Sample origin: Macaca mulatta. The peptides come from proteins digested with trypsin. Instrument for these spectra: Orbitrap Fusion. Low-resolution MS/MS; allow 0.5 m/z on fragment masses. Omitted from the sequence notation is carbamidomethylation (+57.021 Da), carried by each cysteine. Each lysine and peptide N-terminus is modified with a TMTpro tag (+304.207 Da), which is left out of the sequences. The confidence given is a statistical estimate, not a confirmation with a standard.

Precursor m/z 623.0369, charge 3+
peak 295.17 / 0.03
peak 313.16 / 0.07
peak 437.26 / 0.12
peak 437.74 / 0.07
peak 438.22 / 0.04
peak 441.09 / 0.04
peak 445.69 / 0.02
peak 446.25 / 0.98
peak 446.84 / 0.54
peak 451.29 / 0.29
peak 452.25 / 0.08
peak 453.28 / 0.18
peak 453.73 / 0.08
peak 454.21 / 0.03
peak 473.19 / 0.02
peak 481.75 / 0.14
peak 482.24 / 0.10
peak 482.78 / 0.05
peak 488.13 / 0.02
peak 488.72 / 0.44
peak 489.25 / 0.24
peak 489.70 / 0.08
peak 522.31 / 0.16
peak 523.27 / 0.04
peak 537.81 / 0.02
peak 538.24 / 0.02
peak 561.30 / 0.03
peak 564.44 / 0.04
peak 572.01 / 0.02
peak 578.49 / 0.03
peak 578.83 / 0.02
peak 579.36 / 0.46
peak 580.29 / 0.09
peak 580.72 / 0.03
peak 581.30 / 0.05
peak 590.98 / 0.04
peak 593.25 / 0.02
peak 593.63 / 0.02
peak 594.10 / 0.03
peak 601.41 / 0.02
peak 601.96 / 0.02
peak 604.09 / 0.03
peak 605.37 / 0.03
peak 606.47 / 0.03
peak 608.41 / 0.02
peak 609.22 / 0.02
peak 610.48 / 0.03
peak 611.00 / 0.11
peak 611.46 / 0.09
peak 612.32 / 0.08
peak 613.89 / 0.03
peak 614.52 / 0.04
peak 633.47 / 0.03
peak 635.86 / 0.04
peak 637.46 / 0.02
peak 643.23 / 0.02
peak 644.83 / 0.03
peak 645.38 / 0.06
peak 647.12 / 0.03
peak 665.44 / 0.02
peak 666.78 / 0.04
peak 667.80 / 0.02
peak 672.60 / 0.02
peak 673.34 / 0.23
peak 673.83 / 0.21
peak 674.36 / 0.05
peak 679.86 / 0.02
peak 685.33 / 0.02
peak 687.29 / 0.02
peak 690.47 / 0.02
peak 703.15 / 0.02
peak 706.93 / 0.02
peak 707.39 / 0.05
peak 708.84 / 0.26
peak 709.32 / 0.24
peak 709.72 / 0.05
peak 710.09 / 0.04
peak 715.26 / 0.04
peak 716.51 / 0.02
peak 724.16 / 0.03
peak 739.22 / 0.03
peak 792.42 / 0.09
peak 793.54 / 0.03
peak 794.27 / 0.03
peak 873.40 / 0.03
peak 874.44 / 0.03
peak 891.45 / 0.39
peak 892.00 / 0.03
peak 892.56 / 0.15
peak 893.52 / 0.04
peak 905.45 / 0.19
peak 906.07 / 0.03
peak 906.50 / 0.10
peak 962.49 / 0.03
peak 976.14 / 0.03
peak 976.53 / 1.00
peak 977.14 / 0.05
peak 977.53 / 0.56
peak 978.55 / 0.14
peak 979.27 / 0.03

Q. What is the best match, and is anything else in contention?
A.
- TWSLLAPSQGAK [confident, 99%]

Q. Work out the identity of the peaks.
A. 437.26 (y6-H2O(2+)), 446.25 (y6(2+)), 451.29 (y1), 452.25 (y1 isotope), 453.28 (b5(2+)), 481.75 (y7(2+)), 488.72 (b6(2+)), 522.31 (y2), 523.27 (y2 isotope), 579.36 (y3), 580.29 (y3 isotope), 673.34 (b10(2+)), 707.39 (y4), 708.84 (b11(2+)), 792.42 (b4), 793.54 (b4 isotope), 891.45 (y6), 905.45 (b5), 962.49 (y7), 976.53 (b6)

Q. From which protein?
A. Multiple epidermal growth factor-like domains protein 8 (MEGF8, A0A1D5Q5S1), residues 1714 to 1725; it is shared, with other genes numbering 1.

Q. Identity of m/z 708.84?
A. The signal at m/z 708.84 corresponds to b11(2+), namely the first 11 residues (TWSLLAPSQGA), charge 2+.

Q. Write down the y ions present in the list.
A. y1, y2, y3, y4, y6 and y7.